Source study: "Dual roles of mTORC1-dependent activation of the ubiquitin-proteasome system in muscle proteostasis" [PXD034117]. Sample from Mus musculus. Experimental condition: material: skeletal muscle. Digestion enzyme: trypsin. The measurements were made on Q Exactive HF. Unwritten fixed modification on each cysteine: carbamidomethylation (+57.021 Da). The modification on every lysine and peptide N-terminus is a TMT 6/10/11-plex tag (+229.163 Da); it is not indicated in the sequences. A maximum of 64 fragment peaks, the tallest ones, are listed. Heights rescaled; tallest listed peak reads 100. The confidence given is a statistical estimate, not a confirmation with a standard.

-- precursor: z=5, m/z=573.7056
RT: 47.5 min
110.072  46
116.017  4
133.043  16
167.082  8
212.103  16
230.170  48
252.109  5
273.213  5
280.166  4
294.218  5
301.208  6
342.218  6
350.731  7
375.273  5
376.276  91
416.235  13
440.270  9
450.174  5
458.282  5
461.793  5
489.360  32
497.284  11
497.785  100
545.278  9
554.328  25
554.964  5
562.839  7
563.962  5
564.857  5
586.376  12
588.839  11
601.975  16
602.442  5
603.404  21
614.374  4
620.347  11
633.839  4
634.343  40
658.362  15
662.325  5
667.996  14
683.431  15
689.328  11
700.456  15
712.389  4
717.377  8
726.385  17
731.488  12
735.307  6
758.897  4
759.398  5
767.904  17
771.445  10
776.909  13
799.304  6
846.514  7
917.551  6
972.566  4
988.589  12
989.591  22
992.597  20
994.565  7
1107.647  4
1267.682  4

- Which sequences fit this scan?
  KYEDICPSTHNM[Oxidation]DVPNIK
Reliability: secure, 99%
Other contenders: nothing close

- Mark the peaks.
  110.072 (H immonium); 133.043 (C(cam) immonium); 212.103 (PN internal); 230.170 (intact tag); 252.109 (HN internal); 294.218 (b1^2); 342.218 (y4-NH3^2); 350.731 (y4^2); 376.276 (y1); 440.270 (b3^2); 489.360 (y2); 497.785 (b4^2); 554.328 (b5^2); 563.962 (b10^3); 586.376 (y3-NH3); 601.975 (b11^3); 603.404 (y3); 634.343 (b6^2); 683.431 (y4-NH3); 689.328 (b13^3); 700.456 (y4); 717.377 (b8-H2O^2); 726.385 (b8^2); 767.904 (b9-H2O^2); 776.909 (b9^2); 994.565 (b4); 1107.647 (b5); 1267.682 (b6)